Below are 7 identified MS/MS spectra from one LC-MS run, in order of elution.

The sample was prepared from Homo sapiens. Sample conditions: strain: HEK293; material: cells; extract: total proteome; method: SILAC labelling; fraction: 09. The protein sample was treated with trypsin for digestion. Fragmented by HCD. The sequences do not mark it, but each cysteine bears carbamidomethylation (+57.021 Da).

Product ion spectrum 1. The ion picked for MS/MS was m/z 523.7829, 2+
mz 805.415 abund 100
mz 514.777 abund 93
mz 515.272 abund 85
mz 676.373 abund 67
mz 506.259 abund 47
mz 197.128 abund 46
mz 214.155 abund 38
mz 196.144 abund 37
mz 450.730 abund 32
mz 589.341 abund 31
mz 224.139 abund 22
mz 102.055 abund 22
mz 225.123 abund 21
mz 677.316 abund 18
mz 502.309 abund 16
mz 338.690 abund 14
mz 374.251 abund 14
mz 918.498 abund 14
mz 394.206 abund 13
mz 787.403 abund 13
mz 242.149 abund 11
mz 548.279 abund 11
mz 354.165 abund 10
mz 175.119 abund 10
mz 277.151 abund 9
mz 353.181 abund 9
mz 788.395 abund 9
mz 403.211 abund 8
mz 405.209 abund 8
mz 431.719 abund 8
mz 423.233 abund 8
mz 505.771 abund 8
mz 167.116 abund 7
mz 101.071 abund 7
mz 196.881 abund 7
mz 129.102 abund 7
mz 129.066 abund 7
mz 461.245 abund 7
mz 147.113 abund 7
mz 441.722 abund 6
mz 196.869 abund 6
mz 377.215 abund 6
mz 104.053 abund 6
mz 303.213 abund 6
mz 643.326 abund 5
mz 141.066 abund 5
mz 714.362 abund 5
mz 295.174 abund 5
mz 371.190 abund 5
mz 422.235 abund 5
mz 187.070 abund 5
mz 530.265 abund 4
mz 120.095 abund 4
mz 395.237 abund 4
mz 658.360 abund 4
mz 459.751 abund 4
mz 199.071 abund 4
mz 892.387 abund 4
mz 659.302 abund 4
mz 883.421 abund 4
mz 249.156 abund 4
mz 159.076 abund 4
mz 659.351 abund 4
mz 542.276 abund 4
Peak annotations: y1 147.11; y2 303.21; y3 374.25; y4 502.31; y5 589.34; y5²⁺ 295.17; y6 676.37; y6²⁺ 338.69; y7 805.42; y7²⁺ 403.21; y8 918.50; y8²⁺ 459.75; b2 242.15; b3 371.19; b8²⁺ 450.73; y1-H2O 129.10; y6-H2O 658.36; y6-NH3 659.35; y7-H2O 787.40; y7-NH3 788.40; y7-H2O²⁺ 394.21; b2-H2O 224.14; b2-NH3 225.12; b3-H2O 353.18; b3-NH3 354.17; b8-NH3 883.42; b8-H2O²⁺ 441.72; a1 101.07; a2 214.16; precursor-H2O²⁺ 514.78; precursor-NH3²⁺ 515.27; E immonium 102.06
Best match: QLESSQARK, secure
Calculated monoisotopic mass: 1045.5516 Da | Protein's organism: Homo sapiens | Observed mass: 1045.551 Da | Residues whose order the peaks leave open: none

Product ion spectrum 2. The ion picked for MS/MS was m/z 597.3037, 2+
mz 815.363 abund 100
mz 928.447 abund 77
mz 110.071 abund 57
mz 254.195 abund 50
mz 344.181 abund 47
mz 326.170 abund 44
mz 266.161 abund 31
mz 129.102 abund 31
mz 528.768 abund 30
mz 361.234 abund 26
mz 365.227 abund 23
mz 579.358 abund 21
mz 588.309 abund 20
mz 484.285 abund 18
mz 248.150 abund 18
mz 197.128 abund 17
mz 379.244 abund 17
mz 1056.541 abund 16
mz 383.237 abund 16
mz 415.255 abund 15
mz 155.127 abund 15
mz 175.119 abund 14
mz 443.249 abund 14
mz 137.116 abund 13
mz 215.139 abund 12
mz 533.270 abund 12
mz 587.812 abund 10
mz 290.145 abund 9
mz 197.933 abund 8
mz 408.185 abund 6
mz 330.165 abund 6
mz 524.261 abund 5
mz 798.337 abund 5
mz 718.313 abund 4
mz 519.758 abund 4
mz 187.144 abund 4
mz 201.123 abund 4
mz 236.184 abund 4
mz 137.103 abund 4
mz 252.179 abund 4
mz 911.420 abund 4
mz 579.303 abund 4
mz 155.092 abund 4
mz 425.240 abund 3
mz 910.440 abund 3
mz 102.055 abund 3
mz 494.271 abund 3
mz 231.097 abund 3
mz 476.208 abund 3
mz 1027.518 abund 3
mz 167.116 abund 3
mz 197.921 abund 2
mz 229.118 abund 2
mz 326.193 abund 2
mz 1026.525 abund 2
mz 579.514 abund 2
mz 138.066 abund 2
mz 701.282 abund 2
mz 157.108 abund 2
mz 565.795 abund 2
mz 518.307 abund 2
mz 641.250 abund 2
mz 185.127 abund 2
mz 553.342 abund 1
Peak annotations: y1 175.12; y2 290.15; y4 476.21; y6 718.31; y7 815.36; y7²⁺ 408.19; y8 928.45; y9 1056.54; b2 266.16; b3 379.24; y1-H2O 157.11; y6-NH3 701.28; y7-NH3 798.34; y8-H2O 910.44; y8-NH3 911.42; b2-H2O 248.15; b3-H2O 361.23; int. PNQGED 641.25; E immonium 102.06; H immonium 110.07
Best match: HKLPNQGEDR, secure
Calculated monoisotopic mass: 1192.5949 Da | Protein's organism: Homo sapiens | Observed mass: 1192.593 Da | Residues whose order the peaks leave open: N5-Q6, G7-E8

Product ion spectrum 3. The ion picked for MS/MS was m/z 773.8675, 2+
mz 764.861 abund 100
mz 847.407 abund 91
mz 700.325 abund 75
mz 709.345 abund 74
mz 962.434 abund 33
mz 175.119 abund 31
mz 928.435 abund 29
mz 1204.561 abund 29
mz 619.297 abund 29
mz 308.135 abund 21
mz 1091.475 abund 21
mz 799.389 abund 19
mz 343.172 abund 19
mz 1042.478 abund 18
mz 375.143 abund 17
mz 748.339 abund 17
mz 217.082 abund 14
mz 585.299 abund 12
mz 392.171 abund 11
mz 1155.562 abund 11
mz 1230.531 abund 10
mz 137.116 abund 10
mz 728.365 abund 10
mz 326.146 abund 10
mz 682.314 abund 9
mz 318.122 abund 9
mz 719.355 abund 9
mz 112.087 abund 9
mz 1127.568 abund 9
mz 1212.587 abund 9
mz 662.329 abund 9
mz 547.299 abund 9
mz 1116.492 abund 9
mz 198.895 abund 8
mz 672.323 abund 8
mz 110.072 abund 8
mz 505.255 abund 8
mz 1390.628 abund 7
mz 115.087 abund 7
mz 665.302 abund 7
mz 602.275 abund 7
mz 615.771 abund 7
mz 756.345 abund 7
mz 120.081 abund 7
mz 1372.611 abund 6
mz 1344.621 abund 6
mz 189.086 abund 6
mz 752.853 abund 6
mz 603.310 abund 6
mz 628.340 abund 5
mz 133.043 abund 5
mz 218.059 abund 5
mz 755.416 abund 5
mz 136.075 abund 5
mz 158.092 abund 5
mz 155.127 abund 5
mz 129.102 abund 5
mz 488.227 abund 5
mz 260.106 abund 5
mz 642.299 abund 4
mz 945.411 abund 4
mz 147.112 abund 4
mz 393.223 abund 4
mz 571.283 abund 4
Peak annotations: y1 175.12; y3 392.17; y4 505.26; y5 619.30; y6 748.34; y7 847.41; y8 962.43; y9 1091.48; y10 1204.56; y12²⁺ 709.35; b3 343.17; b5 585.30; b6 700.33; b7 799.39; b8 928.44; b9 1042.48; b10 1155.56; b11 1212.59; b12 1372.61; y1-NH3 158.09; y2-NH3 318.12; y3-NH3 375.14; y4-NH3 488.23; y5-NH3 602.28; y8-NH3 945.41; y11-NH3²⁺ 672.32; b3-NH3 326.15; b6-H2O 682.31; a10 1127.57; a12 1344.62; precursor-H2O²⁺ 764.86; int. GC 218.06; R-NH3 immonium 112.09; C(cam) immonium 133.04
Best match: EGRLEDVENLGCR, secure
Calculated monoisotopic mass: 1545.7206 Da | Protein's organism: Homo sapiens | Observed mass: 1545.720 Da | Residues whose order the peaks leave open: G2-R3

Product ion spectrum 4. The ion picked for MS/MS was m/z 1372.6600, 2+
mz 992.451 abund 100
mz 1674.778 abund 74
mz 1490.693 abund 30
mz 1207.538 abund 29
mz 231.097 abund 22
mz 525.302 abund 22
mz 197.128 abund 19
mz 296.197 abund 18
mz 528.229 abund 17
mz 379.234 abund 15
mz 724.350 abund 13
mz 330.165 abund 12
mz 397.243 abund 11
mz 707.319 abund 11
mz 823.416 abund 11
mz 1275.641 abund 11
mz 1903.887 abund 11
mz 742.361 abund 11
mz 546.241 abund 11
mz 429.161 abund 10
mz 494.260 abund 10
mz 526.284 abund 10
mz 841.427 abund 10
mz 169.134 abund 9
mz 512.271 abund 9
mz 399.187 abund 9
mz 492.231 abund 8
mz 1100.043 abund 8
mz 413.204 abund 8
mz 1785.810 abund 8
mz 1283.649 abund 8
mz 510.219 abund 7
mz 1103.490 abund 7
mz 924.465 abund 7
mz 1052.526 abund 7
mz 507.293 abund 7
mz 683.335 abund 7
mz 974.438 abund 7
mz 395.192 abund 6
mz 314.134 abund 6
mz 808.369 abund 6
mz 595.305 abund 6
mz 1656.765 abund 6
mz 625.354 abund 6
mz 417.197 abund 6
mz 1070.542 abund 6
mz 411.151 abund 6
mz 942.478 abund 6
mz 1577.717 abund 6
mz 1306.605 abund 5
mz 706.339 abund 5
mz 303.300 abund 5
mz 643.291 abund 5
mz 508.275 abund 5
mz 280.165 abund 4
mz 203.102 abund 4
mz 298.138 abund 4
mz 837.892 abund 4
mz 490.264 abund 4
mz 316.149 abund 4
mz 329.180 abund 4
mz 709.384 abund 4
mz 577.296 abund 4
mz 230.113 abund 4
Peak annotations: y4 492.23; y6 707.32; y7 808.37; y9 992.45; y11 1207.54; y12 1306.61; y14 1490.69; y15 1577.72; y16 1674.78; y16²⁺ 837.89; y18 1903.89; y21²⁺ 1100.04; b2 231.10; b3 330.17; b4 417.20; b5 546.24; b6 643.29; b7 742.36; b8 841.43; b9 942.48; b10 1070.54; y9-H2O 974.44; y10-NH3 1103.49; y16-H2O 1656.77; y17-NH3 1785.81; b4-H2O 399.19; b5-H2O 528.23; b7-H2O 724.35; b8-H2O 823.42; b9-H2O 924.47; b10-H2O 1052.53; a2 203.10; int. PV-CO 169.13; int. PV 197.13; int. TQ 230.11; int. PVV 296.20; int. EVS-H2O 298.14; int. SEP 314.13; int. EVS 316.15; int. VTQ 329.18; int. PVVT 397.24; int. VSEP 413.20; int. PVVTQ 525.30
Best match: TEVSEPVVTQPSPSVSQPSTSQSEEK, secure
Calculated monoisotopic mass: 2743.3036 Da | Protein's organism: Homo sapiens | Observed mass: 2743.305 Da | Residues whose order the peaks leave open: T1-E2, P13-S14, S16-Q17, P18-S19, S21-Q22, S23-K26

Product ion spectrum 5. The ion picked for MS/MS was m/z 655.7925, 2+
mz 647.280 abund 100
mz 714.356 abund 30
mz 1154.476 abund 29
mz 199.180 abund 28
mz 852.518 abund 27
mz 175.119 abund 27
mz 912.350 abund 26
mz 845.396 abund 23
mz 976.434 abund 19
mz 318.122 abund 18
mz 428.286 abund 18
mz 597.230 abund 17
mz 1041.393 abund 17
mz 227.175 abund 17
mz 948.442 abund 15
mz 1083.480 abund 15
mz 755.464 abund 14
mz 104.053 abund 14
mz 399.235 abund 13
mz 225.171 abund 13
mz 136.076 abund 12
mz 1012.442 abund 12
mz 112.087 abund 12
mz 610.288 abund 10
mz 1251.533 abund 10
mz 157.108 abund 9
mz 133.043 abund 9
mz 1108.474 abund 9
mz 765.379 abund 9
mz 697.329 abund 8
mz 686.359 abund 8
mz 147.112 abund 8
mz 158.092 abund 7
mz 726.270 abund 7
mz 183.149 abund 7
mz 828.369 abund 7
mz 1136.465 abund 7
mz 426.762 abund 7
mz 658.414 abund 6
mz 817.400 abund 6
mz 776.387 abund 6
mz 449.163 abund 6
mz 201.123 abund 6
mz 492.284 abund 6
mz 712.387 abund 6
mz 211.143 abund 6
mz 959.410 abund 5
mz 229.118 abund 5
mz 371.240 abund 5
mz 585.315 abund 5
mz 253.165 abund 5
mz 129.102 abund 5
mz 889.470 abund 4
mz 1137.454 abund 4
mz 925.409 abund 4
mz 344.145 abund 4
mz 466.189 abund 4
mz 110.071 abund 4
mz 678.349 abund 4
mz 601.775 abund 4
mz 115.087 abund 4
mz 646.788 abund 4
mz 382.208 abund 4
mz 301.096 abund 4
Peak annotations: y1 175.12; y3 466.19; y4 597.23; y5 726.27; y6 912.35; y7 1041.39; y8 1154.48; b3 399.24; b4 585.32; b5 714.36; b6 845.40; b7 976.43; b8 1136.47; y1-H2O 157.11; y1-NH3 158.09; y2-NH3 318.12; y3-NH3 449.16; y8-NH3 1137.45; b2-NH3 253.17; b3-NH3 382.21; b5-NH3 697.33; b6-NH3 828.37; b7-NH3 959.41; a3 371.24; a5 686.36; a6 817.40; a7 948.44; a8 1108.47; precursor-H2O²⁺ 646.79; precursor-NH3²⁺ 647.28; M immonium 104.05; R-NH3 immonium 112.09; C(cam) immonium 133.04
Best match: RLEWEMMCR, secure
Calculated monoisotopic mass: 1309.5730 Da | Protein's organism: Homo sapiens | Observed mass: 1309.570 Da | Residues whose order the peaks leave open: none

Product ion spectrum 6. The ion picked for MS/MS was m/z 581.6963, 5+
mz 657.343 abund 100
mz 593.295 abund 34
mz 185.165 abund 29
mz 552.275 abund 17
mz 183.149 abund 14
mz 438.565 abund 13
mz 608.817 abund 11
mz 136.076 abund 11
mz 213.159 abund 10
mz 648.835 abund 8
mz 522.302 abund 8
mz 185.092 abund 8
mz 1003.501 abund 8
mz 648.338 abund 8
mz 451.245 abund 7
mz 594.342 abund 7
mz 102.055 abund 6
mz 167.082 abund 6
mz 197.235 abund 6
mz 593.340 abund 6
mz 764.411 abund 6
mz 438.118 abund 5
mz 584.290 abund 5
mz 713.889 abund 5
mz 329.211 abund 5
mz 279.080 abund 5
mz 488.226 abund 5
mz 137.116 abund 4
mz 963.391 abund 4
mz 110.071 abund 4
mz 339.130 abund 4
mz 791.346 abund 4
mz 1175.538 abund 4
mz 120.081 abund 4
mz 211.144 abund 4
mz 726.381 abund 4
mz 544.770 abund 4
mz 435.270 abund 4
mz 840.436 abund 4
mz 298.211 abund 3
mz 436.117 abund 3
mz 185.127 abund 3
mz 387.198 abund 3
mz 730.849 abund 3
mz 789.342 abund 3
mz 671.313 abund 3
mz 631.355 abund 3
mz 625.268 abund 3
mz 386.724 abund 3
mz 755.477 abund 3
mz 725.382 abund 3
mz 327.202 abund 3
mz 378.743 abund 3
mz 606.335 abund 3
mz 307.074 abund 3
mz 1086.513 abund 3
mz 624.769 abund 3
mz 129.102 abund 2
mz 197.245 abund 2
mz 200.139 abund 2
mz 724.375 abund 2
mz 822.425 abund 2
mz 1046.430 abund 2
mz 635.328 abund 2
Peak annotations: y5²⁺ 329.21; y6²⁺ 386.72; y7²⁺ 451.25; y9²⁺ 552.28; y10²⁺ 608.82; y11²⁺ 657.34; y11³⁺ 438.57; y12²⁺ 713.89; y13²⁺ 764.41; b2 213.16; b3 327.20; b6 606.34; b8 840.44; b9 1003.50; b11 1175.54; y1-H2O 129.10; y9-NH3 1086.51; y11-H2O²⁺ 648.34; y11-NH3²⁺ 648.84; b8-H2O 822.43; b14-H2O²⁺ 730.85; a2 185.17; int. LP-CO 183.15; int. LP 211.14; E immonium 102.06; H immonium 110.07; F immonium 120.08; Y immonium 136.08
Best match: VINAAHSFYN(+0.98)GTTTLPISDEDRTPRK, probable; VINAAHSFYNGTTTLPISDEDRTPRK via the M+1 peak, outside chance
A deamidated peptide is hard to tell from a heavier isotope of the unmodified one.
Calculated monoisotopic mass: 2903.4413 Da | Protein's organism: Homo sapiens | Observed mass: 2903.445 Da | Residues whose order the peaks leave open: V1-I2, A4-H6, S7-F8, N10-G11, S18-D19, R22-K26

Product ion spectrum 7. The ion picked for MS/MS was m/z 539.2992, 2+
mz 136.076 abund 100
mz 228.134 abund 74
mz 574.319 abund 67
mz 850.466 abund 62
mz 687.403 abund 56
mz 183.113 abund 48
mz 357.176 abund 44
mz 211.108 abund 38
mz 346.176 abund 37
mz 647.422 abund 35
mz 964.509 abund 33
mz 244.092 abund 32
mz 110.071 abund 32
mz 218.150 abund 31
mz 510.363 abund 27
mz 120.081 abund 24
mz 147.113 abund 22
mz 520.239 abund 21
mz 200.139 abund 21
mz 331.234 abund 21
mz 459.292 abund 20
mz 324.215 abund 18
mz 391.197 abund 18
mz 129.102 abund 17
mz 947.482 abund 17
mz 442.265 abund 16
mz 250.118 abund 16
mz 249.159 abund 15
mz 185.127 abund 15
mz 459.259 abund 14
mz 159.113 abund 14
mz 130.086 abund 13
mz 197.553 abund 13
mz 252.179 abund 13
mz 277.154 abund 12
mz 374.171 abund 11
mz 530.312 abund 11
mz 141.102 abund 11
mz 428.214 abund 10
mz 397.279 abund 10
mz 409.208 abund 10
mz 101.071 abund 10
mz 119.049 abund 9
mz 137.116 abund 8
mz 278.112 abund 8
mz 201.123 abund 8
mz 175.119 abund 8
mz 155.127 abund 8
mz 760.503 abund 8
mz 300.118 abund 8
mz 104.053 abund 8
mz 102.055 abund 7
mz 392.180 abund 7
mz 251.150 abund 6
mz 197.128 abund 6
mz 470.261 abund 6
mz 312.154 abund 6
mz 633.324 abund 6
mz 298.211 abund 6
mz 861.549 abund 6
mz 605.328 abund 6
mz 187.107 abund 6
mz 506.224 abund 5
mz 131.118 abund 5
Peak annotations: y1 147.11; y2 218.15; y3 331.23; y4 459.29; y5 574.32; y6 687.40; y7 850.47; y8 964.51; b2 228.13; b3 391.20; y1-H2O 129.10; y1-NH3 130.09; y2-NH3 201.12; y4-NH3 442.27; y8-NH3 947.48; b2-NH3 211.11; b3-NH3 374.17; a2 200.14; int. IA 185.13; int. DQ 244.09; int. YL-CO 249.16; int. NY-CO 250.12; int. YL 277.15; int. NY 278.11; int. LDQ 357.18; int. YLD 392.18; int. DQIA 428.21; int. LDQI 470.26; int. NYLD 506.22; int. YLDQ 520.24; Q immonium 101.07; Y immonium 136.08
Best match: LNYLDQIAK, secure
Calculated monoisotopic mass: 1076.5866 Da | Observed mass: 1076.584 Da | Residues whose order the peaks leave open: none